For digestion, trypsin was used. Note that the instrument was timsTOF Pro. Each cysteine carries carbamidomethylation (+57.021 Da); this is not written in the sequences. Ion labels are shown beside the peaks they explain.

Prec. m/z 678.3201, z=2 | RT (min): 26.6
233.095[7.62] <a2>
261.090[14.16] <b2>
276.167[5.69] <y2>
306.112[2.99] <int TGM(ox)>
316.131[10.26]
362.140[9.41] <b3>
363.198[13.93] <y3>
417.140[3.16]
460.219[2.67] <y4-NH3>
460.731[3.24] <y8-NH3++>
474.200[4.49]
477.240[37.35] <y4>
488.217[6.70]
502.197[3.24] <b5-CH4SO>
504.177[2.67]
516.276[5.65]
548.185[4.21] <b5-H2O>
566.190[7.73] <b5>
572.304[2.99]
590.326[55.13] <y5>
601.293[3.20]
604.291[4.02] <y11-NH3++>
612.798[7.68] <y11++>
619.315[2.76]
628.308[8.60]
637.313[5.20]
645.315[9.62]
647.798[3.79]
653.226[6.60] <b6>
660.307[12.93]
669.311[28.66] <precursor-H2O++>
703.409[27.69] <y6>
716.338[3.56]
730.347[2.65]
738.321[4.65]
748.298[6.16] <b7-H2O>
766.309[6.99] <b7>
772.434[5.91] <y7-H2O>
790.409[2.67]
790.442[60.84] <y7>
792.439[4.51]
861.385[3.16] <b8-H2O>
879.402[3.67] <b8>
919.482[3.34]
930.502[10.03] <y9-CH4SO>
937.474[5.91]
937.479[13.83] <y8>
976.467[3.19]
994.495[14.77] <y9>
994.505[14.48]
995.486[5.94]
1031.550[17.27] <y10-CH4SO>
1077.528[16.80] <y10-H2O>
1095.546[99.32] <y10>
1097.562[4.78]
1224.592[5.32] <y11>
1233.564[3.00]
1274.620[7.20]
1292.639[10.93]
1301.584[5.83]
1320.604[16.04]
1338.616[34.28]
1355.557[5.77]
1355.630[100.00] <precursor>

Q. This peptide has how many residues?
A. The peptide has 12 residues.

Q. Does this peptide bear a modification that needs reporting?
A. Yes - oxidation on M5.

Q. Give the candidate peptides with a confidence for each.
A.
1. METGM(ox)SLLNSTR - secure, 99%

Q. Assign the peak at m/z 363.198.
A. The ion at m/z 363.198 is y3, corresponding to the last 3 residues (STR), charge 1+.

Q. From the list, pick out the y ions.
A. y2, y3, y4, y5, y6, y7, y8, y9, y10 and y11.

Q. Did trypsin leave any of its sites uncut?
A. None present.

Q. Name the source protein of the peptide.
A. Elongation factor G (fusA, B8H414), residues 335 to 346.